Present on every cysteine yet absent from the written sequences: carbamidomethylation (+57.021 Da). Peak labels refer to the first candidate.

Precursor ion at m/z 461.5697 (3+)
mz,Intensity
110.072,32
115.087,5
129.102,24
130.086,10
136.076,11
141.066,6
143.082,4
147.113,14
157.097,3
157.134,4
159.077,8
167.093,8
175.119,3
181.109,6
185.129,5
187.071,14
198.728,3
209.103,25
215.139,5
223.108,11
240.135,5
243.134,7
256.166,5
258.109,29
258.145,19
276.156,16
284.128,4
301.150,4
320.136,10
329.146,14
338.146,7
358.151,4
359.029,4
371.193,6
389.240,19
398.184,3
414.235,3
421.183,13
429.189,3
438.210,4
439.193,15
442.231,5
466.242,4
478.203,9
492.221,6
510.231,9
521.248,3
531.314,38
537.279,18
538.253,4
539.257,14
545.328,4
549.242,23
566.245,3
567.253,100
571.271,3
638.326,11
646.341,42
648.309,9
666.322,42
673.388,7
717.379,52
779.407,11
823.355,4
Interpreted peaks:
- 147.113: y1 +K
- 276.156: y2 +E
- 389.240: y3 +L
- 531.314: y5 +AA
- 646.341: y6 +D
- 717.379: y7 +A
- 209.103: b2 +HA
- 338.146: b3 +E
- 439.193: b4 +T
- 510.231: b5 +A
- 567.253: b6 +G
- 284.128: b6++
- 666.322: b7 +V
- 129.102: y1-H2O
- 130.086: y1-NH3
- 258.145: y2-H2O
- 320.136: b3-H2O
- 421.183: b4-H2O
- 492.221: b5-H2O
- 549.242: b6-H2O
- 648.309: b7-H2O
- 181.109: a2
- 539.257: a6
- 638.326: a7
- 115.087: int(AA-CO)
- 143.082: int(AA)
- 157.097: int(GV)
- 157.134: int(AL-CO)
- 159.077: int(AD-CO)
- 185.129: int(AL)
- 187.071: int(AD)
- 215.139: int(LE-CO)
- 243.134: int(LE)
- 256.166: int(AAL)
- 258.109: int(ADA)
- 329.146: int(ADAA)
- 371.193: int(DAAL)
- 110.072: imm. H
Possible sequences:
#1 HAETAGVADAALEK: 0.99
Modifications: none
Molecular formula: C58H95N17O22
Precursor mass error: +2.5 ppm
Intensity explained: 82%
Backbone bonds with an ion: 11 of 13
Observed mass: 1381.687 Da
Stretches of unproven order: H1-A2

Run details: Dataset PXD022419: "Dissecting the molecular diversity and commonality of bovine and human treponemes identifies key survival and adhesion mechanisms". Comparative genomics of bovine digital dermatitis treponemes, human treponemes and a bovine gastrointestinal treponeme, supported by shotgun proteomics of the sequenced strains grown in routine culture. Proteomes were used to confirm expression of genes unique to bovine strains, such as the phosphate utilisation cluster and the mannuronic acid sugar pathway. Experimental condition: organism: Treponema phagedenis; material: cell pellet. enzyme=trypsin. These spectra were measured on Q Exactive.